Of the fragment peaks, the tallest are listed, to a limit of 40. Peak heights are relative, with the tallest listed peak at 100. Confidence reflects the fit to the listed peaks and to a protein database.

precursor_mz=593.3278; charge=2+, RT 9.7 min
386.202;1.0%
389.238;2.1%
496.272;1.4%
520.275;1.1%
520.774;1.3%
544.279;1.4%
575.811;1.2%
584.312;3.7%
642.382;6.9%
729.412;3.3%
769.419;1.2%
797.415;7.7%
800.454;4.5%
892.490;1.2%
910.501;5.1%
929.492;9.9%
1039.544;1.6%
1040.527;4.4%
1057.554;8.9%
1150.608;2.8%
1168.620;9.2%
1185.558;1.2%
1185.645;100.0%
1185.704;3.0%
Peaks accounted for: 389.238 y3 +LEK | 642.382 y6 +PGV | 729.412 y7 +S | 800.454 y8 +A | 929.492 y9 +E | 1057.554 y10 +Q | 386.202 b3 +KQE | 544.279 b5 +AS | 797.415 b8 +PGV | 910.501 b9 +L | 1039.544 b10 +E | 520.275 b10^2 | 1040.527 y10-NH3 | 520.774 y10-NH3^2 | 892.490 b9-H2O | 769.419 a8 | 1185.645 precursor
Plausible peptides: {"KQEASPGVLEK": "99%"}
Modified residues: none | Precursor error: +0.8 ppm | Cleavages seen: 8 of 10 | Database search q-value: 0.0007 | Precursor neutral mass: 1184.641 Da

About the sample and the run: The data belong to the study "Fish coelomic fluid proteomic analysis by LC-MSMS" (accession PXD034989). Experimental condition: organism: Oncorhynchus mykiss. Digestion protease: trypsin. Measurements were performed with timsTOF Pro as the instrument.